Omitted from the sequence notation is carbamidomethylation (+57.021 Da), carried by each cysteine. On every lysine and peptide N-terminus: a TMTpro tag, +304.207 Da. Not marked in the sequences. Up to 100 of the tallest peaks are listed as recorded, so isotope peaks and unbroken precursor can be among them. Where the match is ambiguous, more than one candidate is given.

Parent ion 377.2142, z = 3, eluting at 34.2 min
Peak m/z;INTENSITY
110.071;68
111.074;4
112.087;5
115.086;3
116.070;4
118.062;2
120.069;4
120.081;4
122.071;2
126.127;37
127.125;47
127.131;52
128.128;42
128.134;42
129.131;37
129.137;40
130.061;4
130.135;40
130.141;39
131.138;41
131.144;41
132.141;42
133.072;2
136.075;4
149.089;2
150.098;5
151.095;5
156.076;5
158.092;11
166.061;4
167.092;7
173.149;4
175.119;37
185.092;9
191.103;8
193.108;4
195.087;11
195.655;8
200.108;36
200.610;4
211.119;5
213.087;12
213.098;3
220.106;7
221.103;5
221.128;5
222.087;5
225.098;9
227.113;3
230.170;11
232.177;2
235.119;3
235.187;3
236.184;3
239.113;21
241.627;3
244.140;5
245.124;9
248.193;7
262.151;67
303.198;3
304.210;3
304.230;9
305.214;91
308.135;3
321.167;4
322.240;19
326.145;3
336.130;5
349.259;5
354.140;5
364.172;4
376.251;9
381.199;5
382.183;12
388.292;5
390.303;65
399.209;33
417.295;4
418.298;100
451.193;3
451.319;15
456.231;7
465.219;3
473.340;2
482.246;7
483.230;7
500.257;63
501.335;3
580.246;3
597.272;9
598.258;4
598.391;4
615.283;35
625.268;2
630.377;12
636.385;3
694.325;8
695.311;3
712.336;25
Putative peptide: IPDTHSR (firm)
Modified residues: only the fixed ones; Explained intensity: 84%; Backbone bonds with an ion: 6 of 6; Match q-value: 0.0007; Protein's organism: Mus musculus; Observed mass: 1128.621 Da
Fragment matches: immonium H (110.07), immonium H isotope (111.07), immonium R-NH3 (112.09), reporter ion (126.13), reporter ion (127.13), reporter ion (127.13), reporter ion (128.13), reporter ion (128.13), reporter ion (129.13), reporter ion (129.14), reporter ion (130.14), reporter ion (130.14), reporter ion (131.14), reporter ion (131.14), reporter ion (132.14), y1-NH3 (158.09), y1 (175.12), int PD-CO (185.09), y3-H2O(2+) (191.10), y3(2+) (200.11), y3(2+) isotope (200.61), int TH-CO (211.12), int PD (213.09), int TH-H2O (221.10), int HS (225.10), int TH (239.11), y4-H2O(2+) (241.63), y2-H2O (244.14), y2-NH3 (245.12), y2 (262.15), cleaved tag (305.21), int THS-H2O (308.14), int THS (326.15), int DTH-H2O (336.13), int DTH (354.14), y3-H2O (381.20), y3-NH3 (382.18), a1 (390.30), y3 (399.21), b1 (418.30), int PDTH (451.19), y4-H2O (482.25), y4-NH3 (483.23), y4 (500.26), y5-H2O (597.27), y5-NH3 (598.26), y5 (615.28), b3 (630.38), y6-H2O (694.33), y6-NH3 (695.31), y6 (712.34)

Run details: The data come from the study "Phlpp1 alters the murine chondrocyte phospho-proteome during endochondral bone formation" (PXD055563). Taxonomy: Mus musculus. The proteins underwent trypsin digestion. Note that the instrument was Orbitrap Fusion Lumos.